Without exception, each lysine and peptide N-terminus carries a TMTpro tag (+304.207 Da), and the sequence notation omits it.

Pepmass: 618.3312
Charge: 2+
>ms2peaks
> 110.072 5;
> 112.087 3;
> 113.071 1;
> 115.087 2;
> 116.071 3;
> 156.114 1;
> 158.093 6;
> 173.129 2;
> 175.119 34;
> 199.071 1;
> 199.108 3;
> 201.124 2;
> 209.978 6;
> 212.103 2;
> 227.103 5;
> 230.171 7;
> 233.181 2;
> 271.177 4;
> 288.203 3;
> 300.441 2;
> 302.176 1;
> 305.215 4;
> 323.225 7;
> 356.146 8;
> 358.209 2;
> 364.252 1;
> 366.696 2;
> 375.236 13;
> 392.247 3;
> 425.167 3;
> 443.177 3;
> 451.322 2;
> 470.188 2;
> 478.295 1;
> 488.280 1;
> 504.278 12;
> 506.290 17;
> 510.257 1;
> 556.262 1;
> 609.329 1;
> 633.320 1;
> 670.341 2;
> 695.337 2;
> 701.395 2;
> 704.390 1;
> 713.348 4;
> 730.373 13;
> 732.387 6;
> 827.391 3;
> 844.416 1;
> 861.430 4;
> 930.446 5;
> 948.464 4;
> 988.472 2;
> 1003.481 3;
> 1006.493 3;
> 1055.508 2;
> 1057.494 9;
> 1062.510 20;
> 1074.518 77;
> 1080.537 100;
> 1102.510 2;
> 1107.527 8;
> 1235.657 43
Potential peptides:
  SNPEESLR [99%]
Modifications: only the fixed ones; Theoretical neutral mass: 1234.6478 Da; Precursor error: +0.0 ppm; Explained intensity: 41%; Source protein: Syncoilin (SYNC, Q9H7C4); Location: 149-156; Observed mass: 1234.648 Da
Peak assignments:
| m/z | ion |
|---|---|
| 112.09 | immonium R-NH3 |
| 158.09 | y1-NH3 |
| 175.12 | y1 |
| 271.18 | y2-NH3 |
| 288.20 | y2 |
| 305.22 | whole tag |
| 356.15 | PEE internal |
| 358.21 | y3-NH3 |
| 364.25 | a1 |
| 375.24 | y3 |
| 392.25 | b1 |
| 443.18 | PEES internal |
| 470.19 | NPEE internal |
| 478.30 | a2 |
| 488.28 | b2-H2O |
| 504.28 | y4 |
| 506.29 | b2 |
| 556.26 | PEESL internal |
| 609.33 | p-H2O^2+ |
| 633.32 | y5 |
| 704.39 | a4 |
| 713.35 | y6-NH3 |
| 730.37 | y6 |
| 732.39 | b4 |
| 827.39 | y7-NH3 |
| 844.42 | y7 |
| 861.43 | b5 |
| 930.45 | b6-H2O |
| 948.46 | b6 |
| 1235.66 | p |

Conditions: The sample originates from Homo sapiens. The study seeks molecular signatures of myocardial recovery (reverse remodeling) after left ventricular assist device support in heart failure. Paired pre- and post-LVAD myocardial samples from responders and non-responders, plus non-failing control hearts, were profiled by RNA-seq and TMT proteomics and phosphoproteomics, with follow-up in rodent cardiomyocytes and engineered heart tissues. enzyme=trypsin. Mass spectrometer used: Q Exactive HF-X. Multiply charged fragments may be listed at their singly charged m/z, since the data were charge-deconvoluted.